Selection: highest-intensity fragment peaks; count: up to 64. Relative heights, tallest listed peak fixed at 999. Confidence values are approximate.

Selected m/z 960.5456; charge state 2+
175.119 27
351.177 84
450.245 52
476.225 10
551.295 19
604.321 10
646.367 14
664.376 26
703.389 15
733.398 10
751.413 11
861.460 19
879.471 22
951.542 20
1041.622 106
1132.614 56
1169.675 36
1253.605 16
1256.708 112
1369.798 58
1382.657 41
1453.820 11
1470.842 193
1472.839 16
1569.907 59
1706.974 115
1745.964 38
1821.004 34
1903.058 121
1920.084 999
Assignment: VNHVTLSQPKIVKWDR - 0.99
Modified residues: none
Formula: C87H142N26O23
Precursor error: +1.3 ppm
Bonds covered: 12 of 15
Protein match: Beta-2-microglobulin (B2M, P61769)
Taxon: Homo sapiens
Observed mass: 1919.077 Da
Residues the ladder does not order: P9-I11, W14-D15
Marked peaks: 175.12: y1, 351.18: b3, 450.25: b4, 476.23: y3, 551.30: b5, 604.32: y4, 646.37: b6-H2O, 664.38: b6, 703.39: y5, 733.40: b7-H2O, 751.41: b7, 861.46: b8-H2O, 879.47: b8, 951.54: precursor-H2O^2+, 1041.62: y8, 1169.68: y9, 1256.71: y10, 1369.80: y11, 1453.82: y12-NH3, 1470.84: y12, 1569.91: y13, 1706.97: y14, 1745.96: b15, 1821.00: y15, 1920.08: precursor

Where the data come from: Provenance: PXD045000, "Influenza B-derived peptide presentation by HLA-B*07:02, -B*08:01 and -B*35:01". The analysed material came from Homo sapiens. Sample details: strain: C1R.B*07:02; material: B-lymphoblastoid cells; genotype: transfected with HLA-B*07:02; treatment: uninfected; extract: HLA class I peptides immunopurified with W6/32 antibody; fraction: pool 7. Which protease was used? None; the peptides were measured undigested. The measurements were made on Q Exactive.